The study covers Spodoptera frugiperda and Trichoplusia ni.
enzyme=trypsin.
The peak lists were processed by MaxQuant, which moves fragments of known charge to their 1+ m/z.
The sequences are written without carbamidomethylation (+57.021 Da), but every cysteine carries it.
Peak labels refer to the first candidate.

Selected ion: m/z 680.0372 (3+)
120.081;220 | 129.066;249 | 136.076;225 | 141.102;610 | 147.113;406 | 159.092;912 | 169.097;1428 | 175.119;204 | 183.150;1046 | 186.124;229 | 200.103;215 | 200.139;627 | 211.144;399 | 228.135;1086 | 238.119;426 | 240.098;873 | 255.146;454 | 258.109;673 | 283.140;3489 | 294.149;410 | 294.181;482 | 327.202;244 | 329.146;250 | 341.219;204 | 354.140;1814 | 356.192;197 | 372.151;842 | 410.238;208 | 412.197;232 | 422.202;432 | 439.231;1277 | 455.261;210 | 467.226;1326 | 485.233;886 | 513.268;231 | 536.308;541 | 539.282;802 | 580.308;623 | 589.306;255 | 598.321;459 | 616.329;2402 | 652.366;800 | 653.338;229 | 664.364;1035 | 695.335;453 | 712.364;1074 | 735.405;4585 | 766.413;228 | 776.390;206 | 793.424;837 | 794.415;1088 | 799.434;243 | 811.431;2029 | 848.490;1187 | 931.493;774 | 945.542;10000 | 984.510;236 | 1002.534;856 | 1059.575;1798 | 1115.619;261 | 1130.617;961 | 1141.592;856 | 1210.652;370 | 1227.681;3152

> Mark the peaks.
y8 945.542, y6 735.405, int PAN 283.140, y11 1227.681, b7 811.431, b3-18 354.140, y9 1059.575, int PA 169.097, b4-18 467.226, y7 848.490, b7-17 794.415, int NI 228.135, b6 712.364, int PI-28 183.150, y5 664.364, y10 1130.617, b4 485.233, b2-18 240.098, b3 372.151, b7-18 793.424, int PIAQE 539.282, int PIAQEL 652.366, b2 258.109, int NI-28 200.139, b5-18 580.308, int PA-28 141.102, y4 536.308, y2 294.181, b5 598.321, b6-17 695.335, y1 147.113, int PI 211.144, y11-17 1210.652, int AQE 329.146, int LNV 327.202, Imm-F 120.081, int AQ 200.103, int NILN 455.261, int PIAQ 410.238, int NIL 341.219, int QNI 356.192

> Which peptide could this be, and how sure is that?
#1 EQNILNVPANPIAQELFK 99%

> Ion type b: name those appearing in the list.
b2, b3, b4, b5, b6 and b7.